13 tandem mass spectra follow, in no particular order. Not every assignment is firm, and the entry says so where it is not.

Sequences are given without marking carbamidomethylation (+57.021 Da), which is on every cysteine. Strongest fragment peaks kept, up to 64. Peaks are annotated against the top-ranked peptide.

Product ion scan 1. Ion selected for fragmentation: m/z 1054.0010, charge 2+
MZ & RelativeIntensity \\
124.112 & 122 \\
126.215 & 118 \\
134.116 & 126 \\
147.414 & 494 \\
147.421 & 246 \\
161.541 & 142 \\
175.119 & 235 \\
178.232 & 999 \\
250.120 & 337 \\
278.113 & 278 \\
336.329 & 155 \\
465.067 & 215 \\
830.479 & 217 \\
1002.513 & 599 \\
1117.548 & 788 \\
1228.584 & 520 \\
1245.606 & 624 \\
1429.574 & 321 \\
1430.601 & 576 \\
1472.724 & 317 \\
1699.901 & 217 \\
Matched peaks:
y_10	1117.55
y_11	1245.61
y_9	1002.51
y_11-NH3	1228.58
a_2	250.12
y_13	1472.72
b_2	278.11
y_1	175.12
y_7	830.48
Putative peptide: NYVEENIQN[+0.9840]GDISNLLDR
Posterior probability: 90%
Mods: deamidation on N9
Elemental formula: C88H139N25O35
Calculated monoisotopic mass: 2105.9865 Da
Matched intensity: 51%
Protein match: Interleukin-1 receptor-associated kinase 4-like (LOC113500756, A0A7E5W9X9)
Protein positions: 527-544
Residues whose order the peaks leave open: N1-Y2, V3-E5, N6-I7, G10-D11, I12-D17

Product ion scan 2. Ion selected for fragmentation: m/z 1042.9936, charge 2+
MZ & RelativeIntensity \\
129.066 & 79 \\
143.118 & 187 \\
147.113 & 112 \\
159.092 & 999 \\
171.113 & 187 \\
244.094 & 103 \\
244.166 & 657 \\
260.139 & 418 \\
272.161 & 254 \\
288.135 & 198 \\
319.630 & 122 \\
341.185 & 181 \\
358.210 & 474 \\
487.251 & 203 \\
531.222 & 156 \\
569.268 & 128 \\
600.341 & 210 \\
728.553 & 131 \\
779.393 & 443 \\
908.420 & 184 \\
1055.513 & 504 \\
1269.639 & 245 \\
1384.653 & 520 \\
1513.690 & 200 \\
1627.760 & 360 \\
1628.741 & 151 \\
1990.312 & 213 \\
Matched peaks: no ion series assigned
Putative peptide: unidentified

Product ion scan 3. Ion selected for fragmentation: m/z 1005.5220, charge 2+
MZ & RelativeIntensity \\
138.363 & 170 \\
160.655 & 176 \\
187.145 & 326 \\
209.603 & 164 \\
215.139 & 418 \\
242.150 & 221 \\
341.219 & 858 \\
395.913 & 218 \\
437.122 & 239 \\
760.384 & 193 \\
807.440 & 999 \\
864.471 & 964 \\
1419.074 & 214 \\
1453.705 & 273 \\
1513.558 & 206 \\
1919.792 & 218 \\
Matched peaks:
y_8	807.44
y_9	864.47
y_3	341.22
b_2	215.14
a_2	187.15
IQ internal	242.15
Putative peptide: TLIQTSSWDLGPPGSQPPK at M+1
Posterior probability: 90%
Mods: none
Elemental formula: C90H141N23O29
Calculated monoisotopic mass: 2008.0266 Da
Matched intensity: 65%
Protein match: Guanine nucleotide exchange factor DBS-like isoform X1 (LOC113496810, A0A7E5VUE9)
Protein positions: 909-927
Residues whose order the peaks leave open: T1-L2, I3-L10, P12-Q16, P17-K19

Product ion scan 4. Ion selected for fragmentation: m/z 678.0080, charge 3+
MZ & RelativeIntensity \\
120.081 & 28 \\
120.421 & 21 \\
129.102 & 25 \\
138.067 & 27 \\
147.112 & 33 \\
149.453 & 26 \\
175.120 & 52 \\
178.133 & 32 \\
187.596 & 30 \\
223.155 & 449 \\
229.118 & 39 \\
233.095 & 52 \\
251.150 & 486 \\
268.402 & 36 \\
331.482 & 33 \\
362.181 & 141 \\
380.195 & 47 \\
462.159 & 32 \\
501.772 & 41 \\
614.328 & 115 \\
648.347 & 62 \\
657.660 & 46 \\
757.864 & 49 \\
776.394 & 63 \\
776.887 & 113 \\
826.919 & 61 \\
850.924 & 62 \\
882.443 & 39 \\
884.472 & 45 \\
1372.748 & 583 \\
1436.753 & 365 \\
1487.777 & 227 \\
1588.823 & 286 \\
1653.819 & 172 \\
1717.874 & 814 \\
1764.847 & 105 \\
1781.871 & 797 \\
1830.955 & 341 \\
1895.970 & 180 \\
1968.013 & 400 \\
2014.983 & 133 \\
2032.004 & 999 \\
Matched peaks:
p	2032.00
y_15-CH4SO	1717.87
y_15	1781.87
y_12-CH4SO	1372.75
b_2	251.15
a_2	223.16
y_12	1436.75
y_16-CH4SO	1830.96
y_14-CH4SO	1588.82
y_13-CH4SO	1487.78
b_3-H2O	362.18
y_15-NH3	1764.85
y_13 2+	776.39
y_5	648.35
y_14 2+	826.92
y_1	175.12
b_3	380.20
y_7-NH3	884.47
y_15-H2O 2+	882.44
immonium F	120.08
Putative peptide: HLETN[+0.9840]GLAM[+15.9949]FPRPVYNR
Posterior probability: 80%
Competing matches: something else (confidence 20%)

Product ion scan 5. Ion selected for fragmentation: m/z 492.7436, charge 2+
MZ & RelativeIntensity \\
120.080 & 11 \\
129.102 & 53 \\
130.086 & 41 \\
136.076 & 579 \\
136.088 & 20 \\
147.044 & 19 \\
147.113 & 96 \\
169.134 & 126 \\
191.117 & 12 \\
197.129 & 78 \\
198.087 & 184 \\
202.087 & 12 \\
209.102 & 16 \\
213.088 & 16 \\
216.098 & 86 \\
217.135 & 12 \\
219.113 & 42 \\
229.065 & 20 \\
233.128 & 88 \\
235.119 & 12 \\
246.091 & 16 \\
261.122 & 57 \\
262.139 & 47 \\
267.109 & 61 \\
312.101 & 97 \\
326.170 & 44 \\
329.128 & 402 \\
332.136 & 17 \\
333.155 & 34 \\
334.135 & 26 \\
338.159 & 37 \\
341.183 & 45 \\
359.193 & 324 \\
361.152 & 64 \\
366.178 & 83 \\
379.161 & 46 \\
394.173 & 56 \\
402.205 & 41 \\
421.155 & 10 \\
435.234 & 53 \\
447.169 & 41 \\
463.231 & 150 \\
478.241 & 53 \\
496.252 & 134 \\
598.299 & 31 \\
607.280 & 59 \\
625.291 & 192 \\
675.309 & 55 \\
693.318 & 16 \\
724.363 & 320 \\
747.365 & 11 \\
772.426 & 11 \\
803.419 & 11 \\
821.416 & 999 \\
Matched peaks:
y_7	821.42
immonium Y	136.08
y_3	359.19
y_6	724.36
y_5	625.29
PVEH internal	463.23
y_4	496.25
PV-CO internal	169.13
y_1	147.11
a_2	233.13
VEH internal	366.18
PV internal	197.13
EH internal	267.11
y_5-H2O	607.28
b_2	261.12
PVEHPD internal	675.31
y_1-H2O	129.10
y_4-H2O	478.24
y_2	262.14
y_3-H2O	341.18
PVE internal	326.17
y_1-NH3	130.09
y_7-H2O 2+	402.21
PD internal	213.09
HP internal	235.12
Putative peptide: YPVEHPDK
Posterior probability: 99%
Mods: none
Elemental formula: C45H65N11O14
Calculated monoisotopic mass: 983.4712 Da
Matched intensity: 73%
Residues whose order the peaks leave open: none

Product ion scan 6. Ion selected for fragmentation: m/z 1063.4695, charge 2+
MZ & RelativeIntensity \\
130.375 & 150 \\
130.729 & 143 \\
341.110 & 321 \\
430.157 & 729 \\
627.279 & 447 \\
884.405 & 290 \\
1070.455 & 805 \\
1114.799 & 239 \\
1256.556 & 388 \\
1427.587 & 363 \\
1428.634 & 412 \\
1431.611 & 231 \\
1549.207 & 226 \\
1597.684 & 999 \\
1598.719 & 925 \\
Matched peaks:
y_15	1597.68
y_10	1070.46
b_5	430.16
y_6	627.28
b_14	1428.63
y_11	1256.56
y_13	1427.59
y_8	884.41
Putative peptide: N[+0.9840]GGAEVGLGNWGEWAGGDHNK
Posterior probability: 90%
Mods: deamidation on N1
Elemental formula: C91H128N28O32
Calculated monoisotopic mass: 2124.9249 Da
Matched intensity: 66%
Protein match: Glucosidase 2 subunit beta (LOC113496754, A0A7E5VUD8)
Protein positions: 437-457
Residues whose order the peaks leave open: N1-E5, G7-L8, G9-N10, G12-E13, G16-K21

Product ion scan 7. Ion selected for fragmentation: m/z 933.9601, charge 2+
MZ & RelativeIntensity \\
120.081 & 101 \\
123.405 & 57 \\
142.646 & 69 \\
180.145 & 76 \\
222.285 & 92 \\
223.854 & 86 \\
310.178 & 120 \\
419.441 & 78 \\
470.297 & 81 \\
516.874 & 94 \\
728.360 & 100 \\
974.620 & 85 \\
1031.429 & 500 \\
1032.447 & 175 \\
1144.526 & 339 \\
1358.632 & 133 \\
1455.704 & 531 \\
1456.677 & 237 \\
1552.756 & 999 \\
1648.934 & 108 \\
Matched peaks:
y_13	1552.76
y_12	1455.70
y_8	1031.43
y_9	1144.53
y_11	1358.63
y_2	310.18
immonium F	120.08
y_12 2+	728.36
Putative peptide: LSGGPPTLIN[+0.9840]QDDTFYK
Posterior probability: 70%
Competing matches: LSGGPPTLINQ[+0.9840]DDTFYK (confidence 10%); something else (confidence 20%)

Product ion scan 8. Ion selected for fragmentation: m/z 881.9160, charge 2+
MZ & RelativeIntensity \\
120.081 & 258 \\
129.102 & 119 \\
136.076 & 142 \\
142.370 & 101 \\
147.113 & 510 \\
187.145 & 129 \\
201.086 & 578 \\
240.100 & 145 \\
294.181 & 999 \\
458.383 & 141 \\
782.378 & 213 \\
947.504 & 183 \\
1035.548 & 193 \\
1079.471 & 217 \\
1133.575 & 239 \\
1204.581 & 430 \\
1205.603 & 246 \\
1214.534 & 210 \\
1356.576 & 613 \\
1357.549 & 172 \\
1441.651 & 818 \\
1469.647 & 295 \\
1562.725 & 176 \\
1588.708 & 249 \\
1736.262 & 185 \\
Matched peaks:
y_2	294.18
a_15	1441.65
b_14	1356.58
b_2	201.09
y_1	147.11
y_11	1204.58
b_15	1469.65
immonium F	120.08
y_10	1133.58
b_12	1079.47
y_15	1562.73
immonium Y	136.08
y_1-H2O	129.10
Putative peptide: AETGAEAGEGALYNLFK and a sodium ion in place of a proton (+21.982 Da), position not fixed by the fragments
Posterior probability: 40%
Competing matches: something else (confidence 60%)

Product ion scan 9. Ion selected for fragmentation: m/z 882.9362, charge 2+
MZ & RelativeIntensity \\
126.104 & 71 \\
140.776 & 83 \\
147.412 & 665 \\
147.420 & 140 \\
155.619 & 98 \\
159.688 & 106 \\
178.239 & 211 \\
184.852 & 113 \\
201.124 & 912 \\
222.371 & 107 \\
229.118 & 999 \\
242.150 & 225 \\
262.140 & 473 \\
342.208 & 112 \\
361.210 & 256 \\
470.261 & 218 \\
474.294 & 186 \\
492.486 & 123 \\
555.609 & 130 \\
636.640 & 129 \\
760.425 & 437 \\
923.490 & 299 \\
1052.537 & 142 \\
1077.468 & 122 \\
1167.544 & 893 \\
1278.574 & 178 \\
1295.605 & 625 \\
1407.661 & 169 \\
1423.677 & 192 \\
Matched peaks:
b_2	229.12
a_2	201.12
y_10	1167.54
y_11	1295.61
y_2	262.14
y_7	760.43
y_8	923.49
y_3	361.21
IQ internal	242.15
b_4	470.26
y_12	1423.68
y_4	474.29
y_11-NH3	1278.57
y_9	1052.54
b_3	342.21
Putative peptide: DLIQQN[+0.9840]EYSQALVDK
Posterior probability: 98%
Mods: deamidation on N6
Elemental formula: C76H121N19O29
Calculated monoisotopic mass: 1763.8578 Da
Matched intensity: 73%
Protein match: Ribosome-binding protein 1-like isoform X1 (LOC113504836, A0A7E5WSG9)
Protein positions: 804-818
Residues whose order the peaks leave open: D1-L2, S9-A11, D14-K15

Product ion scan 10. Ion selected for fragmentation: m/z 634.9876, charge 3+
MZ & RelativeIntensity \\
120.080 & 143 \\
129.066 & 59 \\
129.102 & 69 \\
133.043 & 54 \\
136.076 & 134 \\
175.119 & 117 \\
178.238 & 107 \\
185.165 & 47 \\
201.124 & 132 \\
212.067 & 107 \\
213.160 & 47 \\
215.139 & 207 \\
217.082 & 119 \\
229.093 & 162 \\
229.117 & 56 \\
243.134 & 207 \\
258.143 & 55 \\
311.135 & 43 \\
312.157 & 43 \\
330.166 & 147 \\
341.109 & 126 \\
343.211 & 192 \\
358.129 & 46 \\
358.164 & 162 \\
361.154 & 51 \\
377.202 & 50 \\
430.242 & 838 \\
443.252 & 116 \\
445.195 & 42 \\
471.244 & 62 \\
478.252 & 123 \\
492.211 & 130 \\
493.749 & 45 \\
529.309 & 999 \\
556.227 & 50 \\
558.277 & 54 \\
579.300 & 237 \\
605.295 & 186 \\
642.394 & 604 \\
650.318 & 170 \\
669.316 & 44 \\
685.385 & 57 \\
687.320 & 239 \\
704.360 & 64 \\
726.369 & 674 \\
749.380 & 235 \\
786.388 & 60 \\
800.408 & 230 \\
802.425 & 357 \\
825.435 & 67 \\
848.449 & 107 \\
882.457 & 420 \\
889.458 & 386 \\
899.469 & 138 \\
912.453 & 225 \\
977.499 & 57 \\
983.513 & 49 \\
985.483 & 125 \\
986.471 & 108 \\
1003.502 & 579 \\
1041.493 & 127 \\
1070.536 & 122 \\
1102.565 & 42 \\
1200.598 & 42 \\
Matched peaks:
y_5	529.31
y_4	430.24
y_6	642.39
y_9	1003.50
y_8	889.46
y_7	802.43
b_6	687.32
b_7	800.41
b_2	243.13
a_2	215.14
y_3	343.21
b_3	358.16
a_3	330.17
b_8	899.47
IS internal	201.12
y_9-H2O	985.48
SE internal	217.08
y_1	175.12
a_4	443.25
y_9-NH3	986.47
b_4	471.24
DI internal	229.12
immonium C(cam)	133.04
b_5	558.28
SCL internal	361.15
LV internal	213.16
LV-CO internal	185.17
b_6-H2O	669.32
y_10	1102.57
EDIS internal	445.20
Putative peptide: LEDISELVNSCLVSPAR at M+1
Posterior probability: 85%
Competing matches: something else (confidence 15%)
Mods: only the fixed ones
Elemental formula: C80H136N22O29S
Calculated monoisotopic mass: 1900.9564 Da
Matched intensity: 60%
Residues whose order the peaks leave open: L1-E2, P15-A16

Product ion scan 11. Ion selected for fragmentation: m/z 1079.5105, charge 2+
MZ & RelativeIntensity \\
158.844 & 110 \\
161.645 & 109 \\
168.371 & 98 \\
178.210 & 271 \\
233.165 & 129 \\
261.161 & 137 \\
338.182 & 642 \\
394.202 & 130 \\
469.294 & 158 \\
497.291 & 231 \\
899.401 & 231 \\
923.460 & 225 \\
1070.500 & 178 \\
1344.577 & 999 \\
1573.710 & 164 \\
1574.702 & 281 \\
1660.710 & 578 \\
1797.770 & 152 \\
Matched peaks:
y_11	1344.58
y_2	338.18
y_15	1660.71
y_14 M+1	1574.70
b_4	497.29
y_16 2+	899.40
p-NH3 2+	1070.50
y_14	1573.71
a_4	469.29
y_16	1797.77
b_2	261.16
a_2	233.17
Putative peptide: FIVHSGTAPAFLTCSDDYR at M+1
Posterior probability: 90%
Mods: only the fixed ones
Elemental formula: C96H141N25O30S
Calculated monoisotopic mass: 2155.9997 Da
Matched intensity: 80%
Residues whose order the peaks leave open: F1-I2, G6-A8, P9-D17, Y18-R19

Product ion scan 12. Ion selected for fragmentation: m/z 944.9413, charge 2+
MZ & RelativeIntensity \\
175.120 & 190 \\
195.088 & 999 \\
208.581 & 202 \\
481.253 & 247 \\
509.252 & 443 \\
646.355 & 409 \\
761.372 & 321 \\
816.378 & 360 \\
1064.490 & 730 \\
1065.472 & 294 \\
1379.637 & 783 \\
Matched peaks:
b_2	195.09
y_13	1379.64
y_10	1064.49
b_5	509.25
y_6	646.36
y_7	761.37
a_5	481.25
y_1	175.12
Putative peptide: HGSNLSLDSTDDVSTPSR at M+1
Posterior probability: 90%
Mods: none
Elemental formula: C75H122N24O33
Calculated monoisotopic mass: 1886.8606 Da
Matched intensity: 83%
Protein match: Uncharacterized protein LOC113494126 isoform X1 (LOC113494126, A0A7E5VIJ3)
Protein positions: 9099-9116
Residues whose order the peaks leave open: H1-G2, S3-L5, S6-D8, S9-D11, V13-S17

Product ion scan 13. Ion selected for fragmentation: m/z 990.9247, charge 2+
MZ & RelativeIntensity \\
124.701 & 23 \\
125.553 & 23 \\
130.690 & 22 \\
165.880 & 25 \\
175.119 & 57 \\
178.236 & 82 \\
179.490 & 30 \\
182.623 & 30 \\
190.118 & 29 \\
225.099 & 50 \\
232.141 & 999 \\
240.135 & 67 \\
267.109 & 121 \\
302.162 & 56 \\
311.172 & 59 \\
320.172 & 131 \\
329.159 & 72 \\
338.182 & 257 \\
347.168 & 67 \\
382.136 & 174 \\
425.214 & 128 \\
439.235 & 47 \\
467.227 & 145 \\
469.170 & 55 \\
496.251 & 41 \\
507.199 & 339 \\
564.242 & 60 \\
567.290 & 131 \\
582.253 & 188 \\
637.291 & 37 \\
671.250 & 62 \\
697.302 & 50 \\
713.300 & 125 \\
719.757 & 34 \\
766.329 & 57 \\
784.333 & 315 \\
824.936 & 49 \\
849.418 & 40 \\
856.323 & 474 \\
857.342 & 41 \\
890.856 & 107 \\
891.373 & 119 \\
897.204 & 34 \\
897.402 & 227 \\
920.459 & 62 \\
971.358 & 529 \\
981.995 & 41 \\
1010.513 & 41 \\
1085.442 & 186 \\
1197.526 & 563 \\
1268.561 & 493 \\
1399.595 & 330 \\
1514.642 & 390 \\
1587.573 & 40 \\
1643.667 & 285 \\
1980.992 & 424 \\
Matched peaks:
y_2	232.14
y_10	1197.53
y_8	971.36
y_11	1268.56
y_7	856.32
y_13	1514.64
y_4	507.20
y_12	1399.60
b_7	784.33
y_14	1643.67
b_3	338.18
b_8	897.40
b_5	582.25
HED internal	382.14
b_4	467.23
b_3-H2O	320.17
b_6	713.30
HE internal	267.11
y_15 2+	890.86
y_3-H2O	329.16
y_3	347.17
b_5-H2O	564.24
y_1	175.12
b_7-H2O	766.33
SHED internal	469.17
SH internal	225.10
b_9	1010.51
Putative peptide: LSHEDMALIDSFDCN[+0.9840]GR
Posterior probability: 99%
Mods: deamidation on N15
Elemental formula: C81H125N23O31S2
Calculated monoisotopic mass: 1979.8353 Da
Matched intensity: 77%
Protein match: Alcohol dehydrogenase [NADP(+)]-like isoform X1 (LOC113492328, A0A7E5VBD0)
Protein positions: 312-328
Residues whose order the peaks leave open: L1-S2, S11-D13

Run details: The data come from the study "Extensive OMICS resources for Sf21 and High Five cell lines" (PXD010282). Species in the dataset: Spodoptera frugiperda and Trichoplusia ni. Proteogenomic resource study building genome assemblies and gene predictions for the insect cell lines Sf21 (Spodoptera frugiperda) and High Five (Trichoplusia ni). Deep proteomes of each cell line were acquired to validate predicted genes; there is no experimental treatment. enzyme=trypsin. Fragments with a clear isotope pattern were recalculated as singly charged ions.